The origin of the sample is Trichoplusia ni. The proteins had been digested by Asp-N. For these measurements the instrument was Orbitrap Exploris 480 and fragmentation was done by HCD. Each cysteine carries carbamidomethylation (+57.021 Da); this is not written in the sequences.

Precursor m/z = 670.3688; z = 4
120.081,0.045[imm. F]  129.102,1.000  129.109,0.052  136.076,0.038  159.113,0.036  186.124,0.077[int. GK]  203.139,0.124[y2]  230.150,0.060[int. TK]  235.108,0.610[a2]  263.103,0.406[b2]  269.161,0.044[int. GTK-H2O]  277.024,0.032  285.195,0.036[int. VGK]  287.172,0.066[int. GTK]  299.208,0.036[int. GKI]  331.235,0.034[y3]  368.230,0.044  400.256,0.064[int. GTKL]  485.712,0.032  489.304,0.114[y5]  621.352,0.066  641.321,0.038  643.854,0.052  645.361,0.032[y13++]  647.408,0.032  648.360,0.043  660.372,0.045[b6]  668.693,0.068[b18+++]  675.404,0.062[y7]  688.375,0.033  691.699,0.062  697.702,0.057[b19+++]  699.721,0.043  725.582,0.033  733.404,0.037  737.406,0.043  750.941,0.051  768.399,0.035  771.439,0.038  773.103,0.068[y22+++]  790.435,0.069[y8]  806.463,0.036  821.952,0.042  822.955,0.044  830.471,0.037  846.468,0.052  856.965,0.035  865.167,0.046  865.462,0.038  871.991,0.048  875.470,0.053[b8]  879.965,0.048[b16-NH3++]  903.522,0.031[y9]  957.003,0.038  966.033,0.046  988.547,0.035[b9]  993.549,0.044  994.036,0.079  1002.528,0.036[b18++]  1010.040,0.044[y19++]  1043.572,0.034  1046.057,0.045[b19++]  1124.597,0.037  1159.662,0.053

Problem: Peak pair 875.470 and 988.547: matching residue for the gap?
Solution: Gap of 113.077 observed, consistent with residue mass 113.084 for leucine or isoleucine (L/I).

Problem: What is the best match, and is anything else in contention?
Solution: DFVGKISQLKSWKSGNLDSVGTKLA
Chance of being right: 99%
Close rivals: none found

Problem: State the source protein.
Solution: LOW QUALITY PROTEIN: baculoviral IAP repeat-containing protein 6-like (LOC113492500, A0A7E5VBV7), residues 616 to 640.

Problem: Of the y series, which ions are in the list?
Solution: y2, y3, y5, y7, y8, y9, y13, y19 and y22.

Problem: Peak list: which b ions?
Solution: b2, b6, b8, b9, b18 and b19.